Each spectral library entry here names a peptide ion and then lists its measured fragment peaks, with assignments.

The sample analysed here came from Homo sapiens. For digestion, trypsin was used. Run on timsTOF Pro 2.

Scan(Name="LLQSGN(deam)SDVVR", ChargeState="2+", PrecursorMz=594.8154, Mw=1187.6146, mz=[274.182, 300.116, 328.109, 356.241, 373.250, 374.190, 383.210, 400.229, 433.738, 436.185, 442.161, 488.284, 490.242, 494.258, 511.185, 513.312, 519.164, 529.280, 555.187, 557.302, 570.332, 572.190, 575.316, 578.285, 633.318, 645.215, 662.239, 665.311, 672.241, 672.331, 674.024, 689.268, 690.339, 729.361, 731.307, 733.393, 747.365, 758.343, 764.360, 793.355, 816.362, 830.419, 833.397, 834.390, 847.444, 872.335, 904.438, 906.399, 909.414, 915.296, 927.392, 928.408, 944.448, 945.424, 948.487, 948.589, 962.450, 1001.495, 1042.489, 1058.515, 1075.531, 1171.598, 1189.559, 1668.111], intensity=[36, 21, 42, 38, 47, 22, 98, 283, 23, 37, 35, 67, 38, 21, 20, 102, 20, 29, 32, 23, 328, 49, 198, 87, 50, 49, 41, 30, 47, 27, 20, 37, 256, 45, 21, 225, 489, 52, 36, 27, 47, 39, 47, 1000, 230, 39, 64, 27, 41, 22, 78, 36, 380, 188, 179, 21, 487, 275, 27, 123, 176, 34, 197, 49], annotation=["y2", "", "", "", "y3", "y7²⁺", "", "", "", "", "", "y4", "", "", "", "", "", "", "", "y5-H2O", "", "", "y5", "", "", "", "", "", "", "y6-H2O", "", "", "y6", "y7-H2O", "", "", "y7", "", "", "", "b8", "", "", "y8", "", "", "", "", "", "", "", "", "y9-H2O", "y9-NH3", "", "", "y9", "", "", "y10-NH3", "y10", "", "", ""])
Certainty: 0.99